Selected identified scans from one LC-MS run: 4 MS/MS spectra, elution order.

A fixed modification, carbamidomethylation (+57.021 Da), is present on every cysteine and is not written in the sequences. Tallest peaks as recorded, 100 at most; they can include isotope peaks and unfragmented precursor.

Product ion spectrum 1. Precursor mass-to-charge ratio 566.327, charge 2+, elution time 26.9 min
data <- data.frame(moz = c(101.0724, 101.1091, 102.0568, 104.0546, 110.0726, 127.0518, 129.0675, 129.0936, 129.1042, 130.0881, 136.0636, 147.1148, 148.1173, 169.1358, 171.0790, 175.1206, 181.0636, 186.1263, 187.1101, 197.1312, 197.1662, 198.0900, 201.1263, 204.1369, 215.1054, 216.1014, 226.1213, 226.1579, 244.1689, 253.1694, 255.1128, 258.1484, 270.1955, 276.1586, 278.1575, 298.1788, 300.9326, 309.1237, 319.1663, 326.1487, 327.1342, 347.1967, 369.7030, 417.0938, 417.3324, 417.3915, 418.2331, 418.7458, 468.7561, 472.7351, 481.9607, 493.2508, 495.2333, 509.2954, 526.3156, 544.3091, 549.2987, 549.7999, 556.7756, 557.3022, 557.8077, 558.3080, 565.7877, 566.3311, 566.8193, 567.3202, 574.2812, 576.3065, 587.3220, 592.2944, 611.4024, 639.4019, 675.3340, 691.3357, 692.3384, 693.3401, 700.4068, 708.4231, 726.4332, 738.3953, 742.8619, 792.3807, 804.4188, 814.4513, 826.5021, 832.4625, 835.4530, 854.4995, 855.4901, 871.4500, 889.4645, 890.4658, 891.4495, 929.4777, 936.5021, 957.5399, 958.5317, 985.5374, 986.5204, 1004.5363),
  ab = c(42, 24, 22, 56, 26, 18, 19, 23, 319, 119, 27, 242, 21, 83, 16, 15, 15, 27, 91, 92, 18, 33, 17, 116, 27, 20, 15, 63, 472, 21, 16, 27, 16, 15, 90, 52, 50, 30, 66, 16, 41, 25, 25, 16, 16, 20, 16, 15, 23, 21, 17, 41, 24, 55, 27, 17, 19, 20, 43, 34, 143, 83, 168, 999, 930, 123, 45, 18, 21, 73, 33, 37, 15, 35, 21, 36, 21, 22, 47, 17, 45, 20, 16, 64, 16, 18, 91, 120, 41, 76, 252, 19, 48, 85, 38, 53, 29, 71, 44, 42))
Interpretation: IRQQLSQMK
ID confidence: confident
Alternatives: none close
Mods: none; Matched intensity: 24%; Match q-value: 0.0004; Observed mass: 1130.639 Da
Fragment annotation: immonium Q 101.0724 | immonium K 101.1091 | immonium M 104.0546 | y1-H2O 129.1042 | y1-NH3 130.0881 | y1 147.1148 | y1 isotope 148.1173 | b2-NH3 253.1694 | b2 270.1955 | y2 278.1575 | b7-H2O²⁺ 418.7458 | y4 493.2508 | b4-NH3 509.2954 | b4 526.3156 | p-NH3²⁺ 557.8077 | p-NH3²⁺ isotope 558.3080 | a5 611.4024 | b5 639.4019 | b6-H2O 708.4231 | b6 726.4332 | a7 826.5021 | b7 854.4995 | a8 957.5399 | b8 985.5374

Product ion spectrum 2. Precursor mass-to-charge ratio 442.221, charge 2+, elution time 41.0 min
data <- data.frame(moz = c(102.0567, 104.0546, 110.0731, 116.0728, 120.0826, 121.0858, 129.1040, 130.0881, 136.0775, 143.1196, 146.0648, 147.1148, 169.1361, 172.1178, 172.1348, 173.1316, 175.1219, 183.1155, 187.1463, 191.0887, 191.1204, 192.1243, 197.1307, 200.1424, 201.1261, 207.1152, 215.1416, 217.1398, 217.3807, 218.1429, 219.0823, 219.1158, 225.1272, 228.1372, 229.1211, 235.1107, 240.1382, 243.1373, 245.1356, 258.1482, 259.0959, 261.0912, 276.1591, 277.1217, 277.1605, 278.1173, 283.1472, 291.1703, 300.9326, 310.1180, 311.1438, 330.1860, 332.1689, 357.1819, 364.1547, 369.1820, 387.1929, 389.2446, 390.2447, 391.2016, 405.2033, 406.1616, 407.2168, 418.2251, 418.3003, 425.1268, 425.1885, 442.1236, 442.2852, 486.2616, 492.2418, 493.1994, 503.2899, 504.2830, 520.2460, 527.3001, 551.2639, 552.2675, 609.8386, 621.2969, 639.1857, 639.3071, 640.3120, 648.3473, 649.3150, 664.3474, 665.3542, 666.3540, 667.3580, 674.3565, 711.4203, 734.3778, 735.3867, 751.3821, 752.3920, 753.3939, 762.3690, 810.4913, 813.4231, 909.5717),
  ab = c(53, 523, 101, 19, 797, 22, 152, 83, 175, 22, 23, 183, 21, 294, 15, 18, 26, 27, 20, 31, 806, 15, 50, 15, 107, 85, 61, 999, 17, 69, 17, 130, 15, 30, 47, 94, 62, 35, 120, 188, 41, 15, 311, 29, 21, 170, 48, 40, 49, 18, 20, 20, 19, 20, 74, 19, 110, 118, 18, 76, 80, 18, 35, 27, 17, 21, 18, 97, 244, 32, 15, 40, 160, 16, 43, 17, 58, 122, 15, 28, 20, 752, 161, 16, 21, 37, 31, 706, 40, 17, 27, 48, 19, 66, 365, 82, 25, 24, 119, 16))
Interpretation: MLSFEEK
ID confidence: confident
Alternatives: none close
Mods: none; Matched intensity: 54%; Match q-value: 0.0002; Observed mass: 882.427 Da
Fragment annotation: immonium E 102.0567 | immonium M 104.0546 | immonium F 120.0826 | immonium F isotope 121.0858 | y1-H2O 129.1040 | y1-NH3 130.0881 | y1 147.1148 | int LS-CO 173.1316 | int LS-H2O 183.1155 | int LS 201.1261 | int SF-CO 207.1152 | a2 217.1398 | a2 isotope 218.1429 | int SF 235.1107 | b2 245.1356 | y2-H2O 258.1482 | int EE 259.0959 | y2 276.1591 | int FE 277.1217 | y2 isotope 277.1605 | b3 332.1689 | int SFE 364.1547 | y3-H2O 387.1929 | y3 405.2033 | int SFEE 493.1994 | y5-H2O 621.2969 | y5 639.3071 | y5 isotope 640.3120 | y6-H2O 734.3778 | y6-H2O isotope 735.3867 | y6 752.3920 | y6 isotope 753.3939
Apparently also in the isolation window: AFYNLEK (2+), giving b2 219.1158 | y3 389.2446 | y4 503.2899 | y5 666.3540 | y6 813.4231

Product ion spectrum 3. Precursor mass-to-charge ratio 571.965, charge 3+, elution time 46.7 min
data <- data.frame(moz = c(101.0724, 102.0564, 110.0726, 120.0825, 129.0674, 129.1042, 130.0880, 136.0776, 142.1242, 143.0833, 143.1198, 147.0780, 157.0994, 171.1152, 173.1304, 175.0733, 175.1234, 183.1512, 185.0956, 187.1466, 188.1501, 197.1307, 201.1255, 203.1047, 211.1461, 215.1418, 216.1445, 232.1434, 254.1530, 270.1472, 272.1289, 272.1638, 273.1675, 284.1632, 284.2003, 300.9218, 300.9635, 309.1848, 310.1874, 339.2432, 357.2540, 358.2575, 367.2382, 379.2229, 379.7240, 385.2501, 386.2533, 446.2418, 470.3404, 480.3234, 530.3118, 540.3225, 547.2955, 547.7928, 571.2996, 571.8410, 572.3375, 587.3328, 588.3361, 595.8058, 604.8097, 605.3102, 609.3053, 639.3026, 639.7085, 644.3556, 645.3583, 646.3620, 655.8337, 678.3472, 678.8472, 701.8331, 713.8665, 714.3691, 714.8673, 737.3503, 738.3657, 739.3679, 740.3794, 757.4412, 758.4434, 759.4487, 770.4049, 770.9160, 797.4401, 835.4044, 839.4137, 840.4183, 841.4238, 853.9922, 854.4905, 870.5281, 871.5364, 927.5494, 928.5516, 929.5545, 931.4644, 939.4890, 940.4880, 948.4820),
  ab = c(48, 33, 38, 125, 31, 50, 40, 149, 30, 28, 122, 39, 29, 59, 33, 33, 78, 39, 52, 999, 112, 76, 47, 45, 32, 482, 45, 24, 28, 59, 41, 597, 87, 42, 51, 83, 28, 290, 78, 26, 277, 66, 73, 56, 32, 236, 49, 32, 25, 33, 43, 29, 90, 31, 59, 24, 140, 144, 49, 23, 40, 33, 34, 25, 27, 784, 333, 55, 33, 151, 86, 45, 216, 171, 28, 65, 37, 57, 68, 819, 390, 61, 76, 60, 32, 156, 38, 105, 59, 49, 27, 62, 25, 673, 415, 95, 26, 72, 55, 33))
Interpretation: SSLAFDTLYAEGQRR
ID confidence: fairly confident
Alternatives: none close
Mods: none; Matched intensity: 13%; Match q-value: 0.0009; Observed mass: 1712.873 Da
Fragment annotation: immonium Q 101.0724 | immonium E 102.0564 | immonium F 120.0825 | immonium Y 136.0776 | a2 147.0780 | b2 175.0733 | y1 175.1234 | b3-H2O 270.1472 | y9²⁺ 547.2955 | y9²⁺ isotope 547.7928 | y10-H2O²⁺ 595.8058 | y10²⁺ 604.8097 | y10²⁺ isotope 605.3102 | y11²⁺ 678.3472 | y11²⁺ isotope 678.8472 | y12²⁺ 713.8665 | y12²⁺ isotope 714.3691 | y12²⁺ 2nd isotope 714.8673 | y13²⁺ 770.4049
Apparently also in the isolation window: EIADMAHLPEYAAER (3+), giving y4 446.2418 | y5 609.3053 | y7 835.4044 | y8 948.4820

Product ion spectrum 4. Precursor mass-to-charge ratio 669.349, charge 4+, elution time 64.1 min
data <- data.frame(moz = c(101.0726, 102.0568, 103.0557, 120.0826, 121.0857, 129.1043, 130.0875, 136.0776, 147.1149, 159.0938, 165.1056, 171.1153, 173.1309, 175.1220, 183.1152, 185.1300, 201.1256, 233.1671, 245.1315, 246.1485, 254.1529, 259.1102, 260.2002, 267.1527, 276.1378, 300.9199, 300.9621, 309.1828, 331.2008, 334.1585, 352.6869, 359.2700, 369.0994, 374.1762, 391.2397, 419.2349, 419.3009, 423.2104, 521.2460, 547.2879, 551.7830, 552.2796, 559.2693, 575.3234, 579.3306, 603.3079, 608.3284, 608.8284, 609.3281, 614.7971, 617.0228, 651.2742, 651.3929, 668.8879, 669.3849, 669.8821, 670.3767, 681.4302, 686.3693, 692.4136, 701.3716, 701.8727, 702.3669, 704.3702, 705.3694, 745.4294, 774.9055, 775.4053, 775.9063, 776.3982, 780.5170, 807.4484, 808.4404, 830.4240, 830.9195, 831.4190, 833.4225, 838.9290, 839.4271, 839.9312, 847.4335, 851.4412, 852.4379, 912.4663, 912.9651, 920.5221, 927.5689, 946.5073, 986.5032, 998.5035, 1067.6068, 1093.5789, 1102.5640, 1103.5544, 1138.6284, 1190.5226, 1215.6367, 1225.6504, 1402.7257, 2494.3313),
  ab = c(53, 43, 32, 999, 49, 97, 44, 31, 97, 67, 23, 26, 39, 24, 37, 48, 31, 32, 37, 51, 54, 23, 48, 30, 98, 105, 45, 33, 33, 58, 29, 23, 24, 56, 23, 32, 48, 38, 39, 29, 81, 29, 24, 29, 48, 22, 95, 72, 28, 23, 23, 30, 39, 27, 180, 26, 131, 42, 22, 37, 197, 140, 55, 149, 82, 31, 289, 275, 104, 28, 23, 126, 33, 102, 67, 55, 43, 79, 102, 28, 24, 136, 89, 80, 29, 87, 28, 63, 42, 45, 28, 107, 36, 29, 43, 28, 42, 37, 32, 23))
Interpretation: KTTPFEFFQFWLNQDDRDVIK
ID confidence: confident
Alternatives: none close
Mods: none; Matched intensity: 66%; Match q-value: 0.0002; Observed mass: 2673.367 Da
Fragment annotation: immonium Q 101.0726 | immonium E 102.0568 | immonium F 120.0826 | immonium F isotope 121.0857 | y1-H2O 129.1043 | y1-NH3 130.0875 | y1 147.1149 | immonium W 159.0938 | int PF 245.1315 | y2 260.2002 | int FQ 276.1378 | b3 331.2008 | int FW 334.1585 | b6²⁺ 352.6869 | y3 359.2700 | int PFE 374.1762 | int FFQ 423.2104 | int PFEF 521.2460 | y9²⁺ 551.7830 | y9²⁺ isotope 552.2796 | b5 575.3234 | y10²⁺ 608.3284 | y10²⁺ isotope 608.8284 | y10²⁺ 2nd isotope 609.3281 | b6-H2O 686.3693 | y11²⁺ 701.3716 | y11²⁺ isotope 701.8727 | b6 704.3702 | b6 isotope 705.3694 | y6 745.4294 | y12²⁺ 774.9055 | y12²⁺ isotope 775.4053 | y12²⁺ 2nd isotope 775.9063 | y13-NH3²⁺ 830.4240 | y13-NH3²⁺ isotope 830.9195 | y13-NH3²⁺ 2nd isotope 831.4190 | b7-H2O 833.4225 | y13²⁺ 838.9290 | y13²⁺ isotope 839.4271 | y13²⁺ 2nd isotope 839.9312 | b7 851.4412 | b7 isotope 852.4379 | y14²⁺ 912.4663 | y14²⁺ isotope 912.9651 | b8 998.5035 | y9 1102.5640 | y10 1215.6367

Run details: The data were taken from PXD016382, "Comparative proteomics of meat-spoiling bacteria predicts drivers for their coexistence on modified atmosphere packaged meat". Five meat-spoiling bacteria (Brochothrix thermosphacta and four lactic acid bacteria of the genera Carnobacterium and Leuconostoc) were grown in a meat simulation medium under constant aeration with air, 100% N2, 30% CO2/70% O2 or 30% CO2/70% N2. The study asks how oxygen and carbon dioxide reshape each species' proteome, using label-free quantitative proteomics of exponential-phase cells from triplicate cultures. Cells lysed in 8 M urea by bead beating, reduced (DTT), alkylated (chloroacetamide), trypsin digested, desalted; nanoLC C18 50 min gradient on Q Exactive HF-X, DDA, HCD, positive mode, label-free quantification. Protease used: trypsin. Tandem mass spectra were obtained on Q Exactive HF-X by means of HCD fragmentation.